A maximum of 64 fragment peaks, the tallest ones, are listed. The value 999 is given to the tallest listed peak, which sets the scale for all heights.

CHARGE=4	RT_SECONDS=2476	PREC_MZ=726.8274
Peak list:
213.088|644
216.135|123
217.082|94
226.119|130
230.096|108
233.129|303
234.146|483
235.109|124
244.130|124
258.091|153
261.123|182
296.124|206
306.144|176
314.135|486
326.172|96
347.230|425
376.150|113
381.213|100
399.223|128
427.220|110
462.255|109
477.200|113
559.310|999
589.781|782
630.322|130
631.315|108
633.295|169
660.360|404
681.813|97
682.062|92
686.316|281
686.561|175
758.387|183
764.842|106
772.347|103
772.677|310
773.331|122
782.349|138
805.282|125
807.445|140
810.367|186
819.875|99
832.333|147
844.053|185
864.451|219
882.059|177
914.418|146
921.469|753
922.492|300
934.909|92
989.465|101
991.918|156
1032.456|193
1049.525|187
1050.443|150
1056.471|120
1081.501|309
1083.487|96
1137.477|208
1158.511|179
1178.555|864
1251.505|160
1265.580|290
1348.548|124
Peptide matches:
  YPDTIGFKDDDEDKSPC[+57.0215]GGFTPDLSK [99%]
Modifications: carbamidomethylation on C17
Elemental formula: C126H186N30O47S
Theoretical neutral mass: 2903.2807 Da
Error: -0.1 ppm
Intensity explained: 67%
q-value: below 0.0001
Precursor neutral mass: 2903.280 Da
Order not shown by the fragments: G6-K8, D9-K14, G19-F20, S25-K26
Fragment annotation:
y5	559.310
y11	1178.555
y11++	589.781
y9	921.469
int(PD)	213.088
int(PDT)	314.135
y2	234.146
y3	347.230
y6	660.360
y10	1081.501
a2	233.129
y12	1265.580
y8	864.451
int(PDT-H2O)	296.124
y15-H2O++	810.367
b2	261.123
y24+++	882.059
int(GFT)	306.144
y12++	633.295
y18++	991.918
int(PC[+57.0215])	258.091
y25+++	914.418
int(KD)	244.130
y2-H2O	216.135
b3	376.150
b4	477.200
int(PDTI)	427.220
y4	462.255
int(PC[+57.0215]-CO)	230.096
y21+++	772.347
int(PDL)	326.172
int(DT)	217.082

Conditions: The sample is from Fusarium graminearum. Sample details: extract: stress granule-enriched fraction. Enzyme used for proteolysis: trypsin. Mass spectrometer: Q Exactive.